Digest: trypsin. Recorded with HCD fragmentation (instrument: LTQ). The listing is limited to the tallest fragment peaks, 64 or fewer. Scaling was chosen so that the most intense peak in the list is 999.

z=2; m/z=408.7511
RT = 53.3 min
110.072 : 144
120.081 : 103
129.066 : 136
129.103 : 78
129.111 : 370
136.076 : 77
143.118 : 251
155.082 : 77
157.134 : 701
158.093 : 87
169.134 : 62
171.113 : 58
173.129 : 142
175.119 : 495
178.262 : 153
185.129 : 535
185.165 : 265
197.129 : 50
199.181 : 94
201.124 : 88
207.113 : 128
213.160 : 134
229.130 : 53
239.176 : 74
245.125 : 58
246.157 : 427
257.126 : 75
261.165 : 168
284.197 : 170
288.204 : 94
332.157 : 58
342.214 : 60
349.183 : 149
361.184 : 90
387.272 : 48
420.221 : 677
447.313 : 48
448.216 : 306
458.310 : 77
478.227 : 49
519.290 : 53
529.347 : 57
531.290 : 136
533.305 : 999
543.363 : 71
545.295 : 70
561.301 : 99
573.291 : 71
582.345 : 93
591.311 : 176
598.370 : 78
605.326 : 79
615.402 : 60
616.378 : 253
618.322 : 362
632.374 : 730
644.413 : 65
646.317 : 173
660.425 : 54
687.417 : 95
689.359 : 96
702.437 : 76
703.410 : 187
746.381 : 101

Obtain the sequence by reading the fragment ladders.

The precursor sits at m/z 408.7511 with charge 2+, so the neutral mass is 815.488 Da.

y ladder from the C-terminus, baseline water + proton = 19.018:
y1 175.119: +156.101 = R
y3 349.183: +174.064 = perhaps S + S
y4 420.221: +71.038 = A
y5 533.305: +113.084 = L/I
y6 632.374: +99.069 = V
Step from the last y ion to MH+: 184.12 = perhaps A + L/I (order unknown)

The b ladder begins at 1.007 (a proton) and is read from the N-terminus:
b2 185.129: +184.122 = perhaps A + L/I (order unknown)
b3 284.197: +99.068 = V

These steps get as far as [184.122 Da]VLA[174.064 Da]R, leaving the gaps open. Read L as L or I.

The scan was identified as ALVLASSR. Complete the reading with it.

AL weighs 184.121, for the gap of 184.122.
SS weighs 174.064, for the gap of 174.064.
Total: 815.487 Da calculated, 815.488 Da from the precursor.

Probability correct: 99%
Assigned peaks: [(157.134, "a2"), (158.093, "y1-NH3"), (175.119, "y1"), (185.129, "b2"), (185.165, "int LV-CO"), (213.160, "int LV"), (245.125, "y2-NH3"), (284.197, "b3"), (332.157, "y3-NH3"), (349.183, "y3"), (420.221, "y4"), (533.305, "y5"), (632.374, "y6")]